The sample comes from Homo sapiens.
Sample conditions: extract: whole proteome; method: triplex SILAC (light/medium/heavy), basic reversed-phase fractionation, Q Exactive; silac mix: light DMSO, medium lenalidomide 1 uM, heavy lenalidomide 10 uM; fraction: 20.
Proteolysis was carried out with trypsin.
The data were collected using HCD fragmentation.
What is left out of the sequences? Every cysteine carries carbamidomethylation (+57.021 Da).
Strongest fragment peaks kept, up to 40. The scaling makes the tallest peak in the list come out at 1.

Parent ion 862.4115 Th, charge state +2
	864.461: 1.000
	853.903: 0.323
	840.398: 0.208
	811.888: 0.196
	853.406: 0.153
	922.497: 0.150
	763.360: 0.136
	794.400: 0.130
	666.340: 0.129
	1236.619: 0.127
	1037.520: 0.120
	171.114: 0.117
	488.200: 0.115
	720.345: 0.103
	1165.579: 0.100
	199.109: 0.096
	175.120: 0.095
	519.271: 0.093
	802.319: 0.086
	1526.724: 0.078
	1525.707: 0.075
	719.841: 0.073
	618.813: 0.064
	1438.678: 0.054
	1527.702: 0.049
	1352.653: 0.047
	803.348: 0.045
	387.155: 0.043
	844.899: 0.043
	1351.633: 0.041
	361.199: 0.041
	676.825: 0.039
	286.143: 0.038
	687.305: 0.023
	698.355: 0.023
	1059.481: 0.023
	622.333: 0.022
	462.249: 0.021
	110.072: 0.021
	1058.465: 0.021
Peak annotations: precursor-NH3++ = 853.903, y14++ = 811.888, precursor-H2O++ = 853.406, y7+ = 922.497, y13++ = 763.360, y6+ = 794.400, y5+ = 666.340, y10+ = 1236.619, y8+ = 1037.520, a2+ = 171.114, b5+ = 488.200, y12++ isotope = 720.345, y9+ = 1165.579, b2+ = 199.109, y1+ = 175.120, y4+ = 519.271, b8+ = 802.319, y13+ isotope = 1526.724, y13+ = 1525.707, y12++ = 719.841, y10++ = 618.813, y12+ = 1438.678, int PSSD = 387.155, y11+ = 1351.633, y2+ = 361.199, b3+ = 286.143, b7+ = 687.305, y3+ = 462.249
Matches:
1. TPSSDAQDKQFGTWR, probability 99%
PTMs: none; Formula: C74H110N22O26; Monoisotopic mass: 1722.7962 Da; Precursor mass error: +7.1 ppm; Intensity explained: 65%; Cleavages seen: 14 of 14